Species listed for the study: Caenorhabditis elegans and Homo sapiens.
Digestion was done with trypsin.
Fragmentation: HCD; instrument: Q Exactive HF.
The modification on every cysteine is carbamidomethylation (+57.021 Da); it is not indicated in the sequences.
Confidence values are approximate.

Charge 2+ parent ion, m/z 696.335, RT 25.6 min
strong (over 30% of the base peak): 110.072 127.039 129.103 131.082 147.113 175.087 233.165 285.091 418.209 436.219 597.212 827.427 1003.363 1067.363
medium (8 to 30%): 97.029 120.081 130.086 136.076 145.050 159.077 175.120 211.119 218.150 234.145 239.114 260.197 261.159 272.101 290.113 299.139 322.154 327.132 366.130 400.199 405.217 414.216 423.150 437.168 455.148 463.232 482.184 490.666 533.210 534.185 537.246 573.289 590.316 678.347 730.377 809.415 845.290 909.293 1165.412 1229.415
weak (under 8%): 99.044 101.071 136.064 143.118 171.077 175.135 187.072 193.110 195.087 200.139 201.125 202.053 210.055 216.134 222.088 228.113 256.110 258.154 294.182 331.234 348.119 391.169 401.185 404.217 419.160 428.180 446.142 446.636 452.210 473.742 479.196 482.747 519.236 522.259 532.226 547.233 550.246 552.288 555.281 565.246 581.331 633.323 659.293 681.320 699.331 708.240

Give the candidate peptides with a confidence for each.
1. YYTHPPEQGTAK, 99%

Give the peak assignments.
101.071  immonium Q
110.072  immonium H
129.103  y1-H2O
130.086  y1-NH3
136.076  immonium Y
147.113  y1
200.139  y2-H2O
201.125  y2-NH3
218.150  y2
299.139  a2
327.132  b2
405.217  y8-H2O^2+
414.216  y8^2+
428.180  b3
473.742  y9-H2O^2+
482.747  y9^2+
537.246  b9^2+
547.233  b4-H2O
565.246  b4
633.323  y6
730.377  y7
809.415  y8-H2O
827.427  y8

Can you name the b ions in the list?
b2, b3, b4 and b9.

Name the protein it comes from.
Guanine nucleotide-binding protein-like 3 homolog (nst-1, Q21086, Caenorhabditis elegans), residues 409 to 420.

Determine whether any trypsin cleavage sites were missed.
None.